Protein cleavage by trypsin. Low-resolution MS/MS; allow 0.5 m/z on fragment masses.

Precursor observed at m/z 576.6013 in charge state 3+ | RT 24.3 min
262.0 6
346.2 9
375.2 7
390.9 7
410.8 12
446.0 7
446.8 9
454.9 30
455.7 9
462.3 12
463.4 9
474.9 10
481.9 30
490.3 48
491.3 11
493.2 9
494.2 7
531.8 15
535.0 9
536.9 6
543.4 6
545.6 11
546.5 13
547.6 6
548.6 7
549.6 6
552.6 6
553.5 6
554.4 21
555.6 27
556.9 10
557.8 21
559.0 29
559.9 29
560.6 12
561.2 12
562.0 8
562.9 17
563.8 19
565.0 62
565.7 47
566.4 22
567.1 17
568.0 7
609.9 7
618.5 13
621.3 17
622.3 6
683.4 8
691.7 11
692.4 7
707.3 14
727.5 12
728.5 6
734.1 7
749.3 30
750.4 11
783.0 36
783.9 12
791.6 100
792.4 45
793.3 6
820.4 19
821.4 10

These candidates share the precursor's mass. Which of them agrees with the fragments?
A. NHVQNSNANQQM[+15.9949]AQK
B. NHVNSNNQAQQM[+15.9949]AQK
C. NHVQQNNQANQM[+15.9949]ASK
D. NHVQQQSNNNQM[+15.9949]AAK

Pick B, NHVNSNNQAQQM[+15.9949]AQK. Count the b and y ions that match: 12 for A, 18 for B, 4 for C and 3 for D.

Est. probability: 99%
Fragment annotation:
* 346.2 = y3 +AQK
* 493.2 = y4 +M[+15.9949]
* 621.3 = y5 +Q
* 749.3 = y6 +Q
* 375.2 = y6++
* 820.4 = y7 +A
* 410.8 = y7++
* 474.9 = y8++ +Q
* 531.8 = y9++ +N
* 390.9 = b7++
* 454.9 = b8++ +Q
* 490.3 = b9++ +A
* 554.4 = b10++ +Q
* 618.5 = b11++ +Q
* 727.5 = b13++ +M[+15.9949]A
* 791.6 = b14++ +Q
* 622.3 = y5 iso1
* 750.4 = y6 iso1
* 821.4 = y7 iso1